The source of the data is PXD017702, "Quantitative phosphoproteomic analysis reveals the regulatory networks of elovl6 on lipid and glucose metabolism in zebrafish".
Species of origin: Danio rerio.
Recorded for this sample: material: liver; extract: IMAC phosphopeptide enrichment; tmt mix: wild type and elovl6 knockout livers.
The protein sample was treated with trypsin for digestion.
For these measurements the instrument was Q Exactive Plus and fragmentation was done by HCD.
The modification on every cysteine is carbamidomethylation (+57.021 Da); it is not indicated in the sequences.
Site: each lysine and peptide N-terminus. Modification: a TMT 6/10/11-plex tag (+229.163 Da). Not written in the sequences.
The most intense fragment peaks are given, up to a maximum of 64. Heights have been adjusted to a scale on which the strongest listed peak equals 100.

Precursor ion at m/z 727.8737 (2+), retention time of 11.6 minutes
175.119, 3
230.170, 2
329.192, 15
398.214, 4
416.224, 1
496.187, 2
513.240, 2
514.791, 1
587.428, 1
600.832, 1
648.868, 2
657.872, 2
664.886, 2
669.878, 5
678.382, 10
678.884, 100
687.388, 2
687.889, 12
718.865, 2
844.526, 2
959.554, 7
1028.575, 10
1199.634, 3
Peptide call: KQEDS[Phospho]PGR, secure, 99%
Modified residues: phosphorylation on S5; Formula: C52[13C]8H102N15[15N]2O22P; Calculated mass: 1453.7332 Da; Precursor error: -0.2 ppm; Intensity explained: 79%
Fragment annotation:
- y(1), 175.119
- y(3), 329.192
- y(4), 496.187
- b(1), 587.428
- b(3), 844.526
- b(4), 959.554
- y(4)-H3PO4, 398.214
- y(5)-H3PO4, 513.240
- b(5)-H3PO4, 1028.575
- b(5)-H3PO4++, 514.791
- precursor-H3PO4++, 678.884
- precursor-H2O++, 718.865
- intact tag, 230.170